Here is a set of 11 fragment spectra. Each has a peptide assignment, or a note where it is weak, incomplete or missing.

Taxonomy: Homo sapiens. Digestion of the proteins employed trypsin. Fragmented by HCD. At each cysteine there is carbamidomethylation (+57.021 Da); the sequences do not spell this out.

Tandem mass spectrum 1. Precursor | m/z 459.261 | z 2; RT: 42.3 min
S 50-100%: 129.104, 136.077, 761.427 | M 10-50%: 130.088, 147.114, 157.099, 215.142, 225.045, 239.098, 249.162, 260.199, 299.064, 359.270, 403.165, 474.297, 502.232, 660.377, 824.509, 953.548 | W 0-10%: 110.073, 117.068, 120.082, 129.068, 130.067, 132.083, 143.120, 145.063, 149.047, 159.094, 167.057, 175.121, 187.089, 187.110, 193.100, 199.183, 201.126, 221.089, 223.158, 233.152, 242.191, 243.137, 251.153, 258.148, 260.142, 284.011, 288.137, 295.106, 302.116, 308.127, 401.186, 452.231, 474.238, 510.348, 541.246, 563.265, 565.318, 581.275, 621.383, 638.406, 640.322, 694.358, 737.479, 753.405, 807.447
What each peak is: y1 at 147.114, y2 at 260.199, y3 at 359.270, y4 at 474.297, y5 at 660.377, y6 at 761.427, b2 at 157.099, b3 at 258.148, y1-NH3 at 130.088, y2-H2O at 242.191, b5-H2O at 541.246, b6-H2O at 640.322, b7-H2O at 753.405, a2 at 129.104, internal-VT at 201.126, internal-TW-CO at 260.142, internal-TW at 288.137, internal-WD at 302.116, internal-WDV at 401.186, internal-TWD at 403.165, internal-VTWD at 502.232, immonium W at 159.094
Proposed sequence: GVTWDVIK
Certainty: confident, 99%
Also possible: nothing close
Precursor neutral mass: 916.507 Da

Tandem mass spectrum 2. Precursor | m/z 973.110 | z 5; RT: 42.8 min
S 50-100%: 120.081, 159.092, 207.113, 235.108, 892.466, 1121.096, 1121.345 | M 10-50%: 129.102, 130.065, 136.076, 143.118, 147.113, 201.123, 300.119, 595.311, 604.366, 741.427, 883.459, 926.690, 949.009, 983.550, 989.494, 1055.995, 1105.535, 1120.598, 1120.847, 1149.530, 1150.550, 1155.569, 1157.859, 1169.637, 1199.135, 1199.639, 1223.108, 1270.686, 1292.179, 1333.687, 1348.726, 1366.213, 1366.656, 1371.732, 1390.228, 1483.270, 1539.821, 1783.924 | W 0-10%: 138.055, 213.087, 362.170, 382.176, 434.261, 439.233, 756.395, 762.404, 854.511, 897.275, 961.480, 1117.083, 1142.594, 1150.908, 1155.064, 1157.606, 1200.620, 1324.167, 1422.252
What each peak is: y1 at 147.113, y4 at 434.261, y6 at 604.366, y7 at 741.427, y8 at 854.511, y9 at 983.550, y10 at 1169.637, y11 at 1270.686, y12 at 1371.732, y16 at 1783.924, y16++ at 892.466, y16+++ at 595.311, y17++ at 949.009, b2 at 235.108, b3 at 382.176, b17++ at 1105.535, b21++ at 1333.687, b22++ at 1390.228, b23++ at 1483.270, b24++ at 1539.821, y1-H2O at 129.102, y16-H2O++ at 883.459, a2 at 207.113, internal-TV at 201.123, internal-PD at 213.087, internal-PDS at 300.119, immonium F at 120.081, immonium W at 159.092
Proposed sequence: SFFPENWLWRVETVDRFQ[Deamidated]ILTLWLPDSLTTWEIHGLSLSK
Certainty: possible, 50%
Also possible: SFFPEN[Deamidated]WLWRVETVDRFQILTLWLPDSLTTWEIHGLSLSK (unlikely, 35%)
Precursor neutral mass: 4860.514 Da

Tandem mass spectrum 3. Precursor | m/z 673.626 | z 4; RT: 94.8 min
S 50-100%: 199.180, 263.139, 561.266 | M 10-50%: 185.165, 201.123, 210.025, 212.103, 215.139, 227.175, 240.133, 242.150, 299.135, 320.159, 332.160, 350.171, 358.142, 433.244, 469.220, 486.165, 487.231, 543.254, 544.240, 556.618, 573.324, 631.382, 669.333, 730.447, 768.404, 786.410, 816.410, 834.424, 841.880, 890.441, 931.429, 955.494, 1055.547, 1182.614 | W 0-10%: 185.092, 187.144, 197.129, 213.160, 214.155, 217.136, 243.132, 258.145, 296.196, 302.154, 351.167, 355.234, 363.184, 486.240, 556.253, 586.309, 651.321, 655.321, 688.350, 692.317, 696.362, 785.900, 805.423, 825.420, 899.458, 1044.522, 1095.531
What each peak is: y3 at 363.184, y5 at 573.324, y6 at 688.350, y10 at 1182.614, y13++ at 785.900, y14++ at 834.424, y14+++ at 556.618, y16++ at 955.494, y18++ at 1055.547, b2 at 227.175, y2-H2O at 258.145, y15-NH3++ at 890.441, a2 at 199.180, internal-ILQ at 355.234, internal-EPM at 358.142, internal-PMEK at 486.240
Proposed sequence: LILQLTVLEPMEKPIFHDPISEK picked at isotope +1
Certainty: probable, 90%
Also possible: nothing close
Precursor neutral mass: 2690.475 Da (M+1 peak)

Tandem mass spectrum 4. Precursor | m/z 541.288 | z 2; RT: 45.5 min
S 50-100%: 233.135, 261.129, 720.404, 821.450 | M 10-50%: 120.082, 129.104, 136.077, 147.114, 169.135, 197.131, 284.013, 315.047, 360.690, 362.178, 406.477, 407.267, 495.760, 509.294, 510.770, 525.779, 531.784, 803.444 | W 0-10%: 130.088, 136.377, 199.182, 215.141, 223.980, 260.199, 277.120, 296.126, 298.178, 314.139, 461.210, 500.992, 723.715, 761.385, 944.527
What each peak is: y1 at 147.114, y2 at 260.199, y3 at 407.267, y6 at 720.404, y7 at 821.450, b2 at 261.129, b3 at 362.178, y1-H2O at 129.104, y1-NH3 at 130.088, y7-H2O at 803.444, b2-CH4SO at 197.131, b3-CH4SO at 298.178, a2 at 233.135, internal-LT at 215.141, internal-EF at 277.120, internal-PSE-H2O at 296.126, internal-PSE at 314.139, internal-PSEF at 461.210, immonium F at 120.082
Proposed sequence: M[Oxidation]LTPSEFLK
Certainty: confident, 99%
Also possible: nothing close
Precursor neutral mass: 1080.561 Da

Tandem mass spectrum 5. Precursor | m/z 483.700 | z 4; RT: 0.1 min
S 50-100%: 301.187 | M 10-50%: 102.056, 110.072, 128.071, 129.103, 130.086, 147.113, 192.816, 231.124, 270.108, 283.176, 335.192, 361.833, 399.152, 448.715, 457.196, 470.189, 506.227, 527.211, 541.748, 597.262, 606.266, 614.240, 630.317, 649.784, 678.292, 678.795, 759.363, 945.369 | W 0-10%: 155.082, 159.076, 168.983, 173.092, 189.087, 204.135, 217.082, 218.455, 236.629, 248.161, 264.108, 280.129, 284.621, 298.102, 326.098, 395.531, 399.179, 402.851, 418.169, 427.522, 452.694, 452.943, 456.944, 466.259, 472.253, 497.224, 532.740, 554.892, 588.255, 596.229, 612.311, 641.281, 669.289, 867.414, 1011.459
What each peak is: y1 at 147.113, y2 at 248.161, y3 at 335.192, y4 at 472.253, y4++ at 236.629, y6 at 630.317, y7 at 759.363, y8++ at 448.715, y9 at 1011.459, y9++ at 506.227, y10++ at 541.748, y11++ at 606.266, y12++ at 649.784, y13++ at 678.292, y1-H2O at 129.103, y1-NH3 at 130.086, y6-H2O at 612.311, y9-H2O++ at 497.224, y10-H2O++ at 532.740, y11-H2O++ at 597.262, y12-NH3++ at 641.281, y13-H2O++ at 669.289, immonium E at 102.056, immonium H at 110.072, y13++ isotope at 678.795
Proposed sequence: [Carbamyl]-M[Oxidation]ADEAGSEADHEGTHSTK
Certainty: confident, 99%
Also possible: nothing close
Precursor neutral mass: 1930.771 Da

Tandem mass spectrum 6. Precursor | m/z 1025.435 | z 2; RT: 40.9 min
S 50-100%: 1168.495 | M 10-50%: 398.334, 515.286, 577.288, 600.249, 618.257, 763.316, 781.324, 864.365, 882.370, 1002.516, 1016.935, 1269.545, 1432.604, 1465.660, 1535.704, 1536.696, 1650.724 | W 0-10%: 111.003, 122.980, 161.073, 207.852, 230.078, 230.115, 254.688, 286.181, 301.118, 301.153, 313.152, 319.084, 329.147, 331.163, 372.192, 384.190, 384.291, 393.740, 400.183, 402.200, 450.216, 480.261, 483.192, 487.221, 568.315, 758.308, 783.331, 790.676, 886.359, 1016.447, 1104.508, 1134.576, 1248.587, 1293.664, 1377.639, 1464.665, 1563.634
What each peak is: y5 at 758.308, y6 at 886.359, y9 at 1168.495, y10 at 1269.545, y11 at 1432.604, y12 at 1563.634, b3 at 230.078, b4 at 329.147, b5 at 400.183, b6 at 487.221, b7 at 618.257, b8 at 781.324, b9 at 882.370, b7-H2O at 600.249, b8-H2O at 763.316, b9-H2O at 864.365, a4 at 301.153, a5 at 372.192, internal-TPN at 313.152, internal-TPNA at 384.190, internal-SMYT at 483.192
Proposed sequence: GGDVASMYTPNAQYCQ[Deamidated]MR
Certainty: probable, 95%
Also possible: GGDVASMYTPNAQ[Deamidated]YCQMR (unlikely, 5%)
Precursor neutral mass: 2048.855 Da

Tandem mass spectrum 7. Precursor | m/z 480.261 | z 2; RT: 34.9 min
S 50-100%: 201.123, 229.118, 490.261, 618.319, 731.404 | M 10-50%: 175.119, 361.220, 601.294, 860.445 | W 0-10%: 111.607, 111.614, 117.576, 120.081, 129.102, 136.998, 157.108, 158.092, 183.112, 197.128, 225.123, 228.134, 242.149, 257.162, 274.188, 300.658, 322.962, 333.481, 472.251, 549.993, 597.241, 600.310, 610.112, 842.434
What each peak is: y1 at 175.119, y2 at 274.188, y3 at 361.220, y4 at 490.261, y5 at 618.319, y6 at 731.404, y7 at 860.445, b2 at 229.118, y1-H2O at 157.108, y1-NH3 at 158.092, y2-NH3 at 257.162, y4-H2O at 472.251, y5-H2O at 600.310, y5-NH3 at 601.294, y5-H2O++ at 300.658, y7-H2O at 842.434, a2 at 201.123, internal-IQ at 242.149
Proposed sequence: VQ[Deamidated]IQESVR
Certainty: confident, 99%
Also possible: nothing close
Precursor neutral mass: 958.507 Da

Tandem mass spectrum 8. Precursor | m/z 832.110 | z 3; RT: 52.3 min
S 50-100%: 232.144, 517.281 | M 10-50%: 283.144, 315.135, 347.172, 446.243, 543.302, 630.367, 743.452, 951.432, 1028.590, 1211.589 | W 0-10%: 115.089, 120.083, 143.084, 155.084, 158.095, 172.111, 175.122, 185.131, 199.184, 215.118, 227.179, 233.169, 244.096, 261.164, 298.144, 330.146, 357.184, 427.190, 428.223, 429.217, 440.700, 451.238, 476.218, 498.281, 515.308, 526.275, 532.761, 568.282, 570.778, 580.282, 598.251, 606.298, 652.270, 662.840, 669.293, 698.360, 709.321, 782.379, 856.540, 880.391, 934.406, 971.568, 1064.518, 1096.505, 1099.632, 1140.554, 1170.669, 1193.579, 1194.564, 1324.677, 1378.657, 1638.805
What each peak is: y1 at 175.122, y2 at 232.144, y3 at 347.172, y4 at 446.243, y5 at 517.281, y6 at 630.367, y7 at 743.452, y8 at 856.540, y9 at 971.568, y10 at 1028.590, y11 at 1099.632, y12 at 1170.669, b2 at 261.164, b5 at 543.302, b11 at 1140.554, b12 at 1211.589, b13 at 1324.677, b17 at 1638.805, y1-NH3 at 158.095, y2-NH3 at 215.118, y3-NH3 at 330.146, y4-NH3 at 429.217, b5-NH3 at 526.275, b12-H2O at 1193.579, b12-NH3 at 1194.564, a2 at 233.169, a5 at 515.308, internal-AA-CO at 115.089, internal-AA at 143.084, internal-PG at 155.084, internal-AI at 185.131, internal-II-CO at 199.184, internal-II at 227.179, internal-EN at 244.096, internal-PGQ at 283.144, internal-PAE at 298.144, internal-AAGD at 315.135, internal-AGDI at 357.184, internal-PAEE at 427.190, internal-PGQPA at 451.238, internal-PGQPAE at 580.282, immonium F at 120.083
Proposed sequence: LFPGQPAEENGAIAAGDIILAVN[Deamidated]GR
Certainty: confident, 99%
Also possible: nothing close
Precursor neutral mass: 2493.308 Da

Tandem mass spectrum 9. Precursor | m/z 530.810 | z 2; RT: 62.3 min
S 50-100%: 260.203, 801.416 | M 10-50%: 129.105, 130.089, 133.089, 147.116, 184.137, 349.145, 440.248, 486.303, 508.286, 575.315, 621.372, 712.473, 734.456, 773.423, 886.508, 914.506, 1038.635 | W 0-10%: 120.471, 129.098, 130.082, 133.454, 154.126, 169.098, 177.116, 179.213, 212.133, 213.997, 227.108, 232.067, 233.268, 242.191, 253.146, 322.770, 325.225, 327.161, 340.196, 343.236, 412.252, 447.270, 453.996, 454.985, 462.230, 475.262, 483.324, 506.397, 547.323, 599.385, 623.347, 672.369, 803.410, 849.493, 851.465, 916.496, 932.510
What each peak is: y7 at 849.493, b7 at 801.416, b8 at 914.506, y3-H2O at 343.236, a7 at 773.423, a8 at 886.508
Proposed sequence: NPN[Deamidated]LLFTLK
Certainty: unlikely, 35%
Also possible: N[Deamidated]PNLLFTLK (unlikely, 5%); other (possible, 60%)
Precursor neutral mass: 1059.605 Da

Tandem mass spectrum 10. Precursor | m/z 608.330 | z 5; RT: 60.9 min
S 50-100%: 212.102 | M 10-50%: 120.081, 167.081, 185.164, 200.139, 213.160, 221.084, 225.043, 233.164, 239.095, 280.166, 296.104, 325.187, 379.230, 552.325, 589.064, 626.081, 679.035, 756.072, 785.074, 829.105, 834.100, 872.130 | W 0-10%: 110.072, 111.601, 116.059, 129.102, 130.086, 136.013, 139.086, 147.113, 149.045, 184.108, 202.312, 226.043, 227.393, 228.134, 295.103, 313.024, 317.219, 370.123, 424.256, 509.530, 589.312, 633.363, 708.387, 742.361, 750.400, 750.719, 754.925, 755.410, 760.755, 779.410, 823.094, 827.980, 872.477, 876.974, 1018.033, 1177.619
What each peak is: y1 at 147.113, y3 at 317.219, y15++ at 827.980, y15+++ at 552.325, y17+++ at 633.363, y18+++ at 679.035, y21+++ at 756.072, y22+++ at 785.074, y23+++ at 834.100, b2 at 212.102, b3 at 325.187, b4 at 424.256, y1-H2O at 129.102, y1-NH3 at 130.086, y16-NH3++ at 876.974, a2 at 184.108, internal-IV-CO at 185.164, internal-NI-CO at 200.139, internal-IV at 213.160, internal-NI at 228.134, immonium H at 110.072, immonium F at 120.081
Proposed sequence: PNIVLFSGSSHQDLSQRVADRLGLELGK picked at isotope +1
Certainty: probable, 90%
Also possible: nothing close
Precursor neutral mass: 3036.614 Da (M+1 peak)

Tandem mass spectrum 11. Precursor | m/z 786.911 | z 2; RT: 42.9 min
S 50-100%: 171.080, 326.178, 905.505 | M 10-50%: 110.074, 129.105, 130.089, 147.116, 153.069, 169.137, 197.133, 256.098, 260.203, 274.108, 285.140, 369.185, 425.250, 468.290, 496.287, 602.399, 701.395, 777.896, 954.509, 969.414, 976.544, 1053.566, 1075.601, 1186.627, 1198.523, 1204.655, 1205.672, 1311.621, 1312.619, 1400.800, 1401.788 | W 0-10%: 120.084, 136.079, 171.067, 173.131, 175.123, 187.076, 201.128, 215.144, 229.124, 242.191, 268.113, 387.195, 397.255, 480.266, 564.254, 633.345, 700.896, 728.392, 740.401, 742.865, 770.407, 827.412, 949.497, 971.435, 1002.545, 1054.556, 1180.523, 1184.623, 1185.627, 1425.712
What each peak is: y4 at 480.266, y10 at 1075.601, y11 at 1204.655, y11-H2O at 1186.627, precursor-H2O++ at 777.896, immonium F at 120.084
Proposed sequence: [Carbamyl]-EPVEVAPSQLSAFR
Certainty: possible, 60%
Also possible: other (possible, 40%)
Precursor neutral mass: 1571.807 Da